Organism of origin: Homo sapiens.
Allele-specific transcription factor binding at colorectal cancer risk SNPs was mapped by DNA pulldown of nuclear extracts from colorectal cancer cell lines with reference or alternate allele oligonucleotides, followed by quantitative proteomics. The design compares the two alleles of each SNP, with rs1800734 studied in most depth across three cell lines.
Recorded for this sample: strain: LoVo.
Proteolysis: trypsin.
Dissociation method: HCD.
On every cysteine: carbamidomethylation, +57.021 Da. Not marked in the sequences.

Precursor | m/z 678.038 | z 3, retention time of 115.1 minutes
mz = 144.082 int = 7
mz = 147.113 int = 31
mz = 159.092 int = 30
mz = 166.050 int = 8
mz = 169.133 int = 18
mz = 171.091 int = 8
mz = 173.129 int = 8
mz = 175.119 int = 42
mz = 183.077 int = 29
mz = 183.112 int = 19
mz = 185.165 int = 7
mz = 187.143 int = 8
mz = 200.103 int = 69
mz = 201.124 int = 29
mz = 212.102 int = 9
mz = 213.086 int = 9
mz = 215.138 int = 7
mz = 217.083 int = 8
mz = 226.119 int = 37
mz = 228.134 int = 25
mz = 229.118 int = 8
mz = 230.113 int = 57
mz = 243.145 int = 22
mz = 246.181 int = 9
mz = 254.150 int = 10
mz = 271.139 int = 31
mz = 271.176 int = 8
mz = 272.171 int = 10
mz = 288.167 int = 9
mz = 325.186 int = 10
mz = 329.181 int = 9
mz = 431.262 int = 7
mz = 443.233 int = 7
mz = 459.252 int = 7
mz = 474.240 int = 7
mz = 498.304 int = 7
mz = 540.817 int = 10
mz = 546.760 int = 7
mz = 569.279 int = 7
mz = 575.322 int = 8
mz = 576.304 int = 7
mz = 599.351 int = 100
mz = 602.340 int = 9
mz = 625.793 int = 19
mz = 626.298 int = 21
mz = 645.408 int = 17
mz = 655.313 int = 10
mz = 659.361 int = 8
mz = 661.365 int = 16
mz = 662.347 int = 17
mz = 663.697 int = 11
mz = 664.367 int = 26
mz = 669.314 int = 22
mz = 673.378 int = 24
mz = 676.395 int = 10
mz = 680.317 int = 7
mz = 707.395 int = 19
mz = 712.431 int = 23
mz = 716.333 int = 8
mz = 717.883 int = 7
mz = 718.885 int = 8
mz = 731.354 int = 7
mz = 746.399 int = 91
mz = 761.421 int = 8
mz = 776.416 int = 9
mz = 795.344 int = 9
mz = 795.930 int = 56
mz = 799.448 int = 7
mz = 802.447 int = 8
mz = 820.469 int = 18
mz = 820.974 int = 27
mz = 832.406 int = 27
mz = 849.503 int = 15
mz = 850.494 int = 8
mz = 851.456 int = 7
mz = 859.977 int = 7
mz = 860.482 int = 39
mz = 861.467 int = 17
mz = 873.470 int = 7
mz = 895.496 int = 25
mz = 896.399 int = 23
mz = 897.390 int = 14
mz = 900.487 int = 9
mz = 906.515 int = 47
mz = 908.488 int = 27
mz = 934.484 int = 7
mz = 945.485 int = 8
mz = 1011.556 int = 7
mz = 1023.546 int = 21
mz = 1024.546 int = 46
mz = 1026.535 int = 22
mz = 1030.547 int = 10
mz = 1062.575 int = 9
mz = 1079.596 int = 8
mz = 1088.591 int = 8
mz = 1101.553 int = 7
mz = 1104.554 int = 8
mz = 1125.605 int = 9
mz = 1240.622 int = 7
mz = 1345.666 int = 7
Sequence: AQAK(carb)VGSLDNVGHLPAGGAVK
P(correct): 0.75
Could also be: (carb)-AQAKVGSLDNVGHLPAGGAVK, probability 0.25
Taxon: Homo sapiens
Observed mass: 2031.092 Da
Ions assigned for the first candidate: y1 (147.113) | b2-NH3 (183.077) | b2 (200.103) | int PAG (226.119) | int GAV (228.134) | a3 (243.145) | y2 (246.181) | b3 (271.139) | y5 (431.262) | y7 (599.351) | y8 (712.431) | y15 2+ (717.883) | y16 2+ (746.399) | y17 2+ (795.930) | y9 (849.503) | y10 (906.515) | y19-NH3 2+ (908.488) | b20-H2O 2+ (934.484)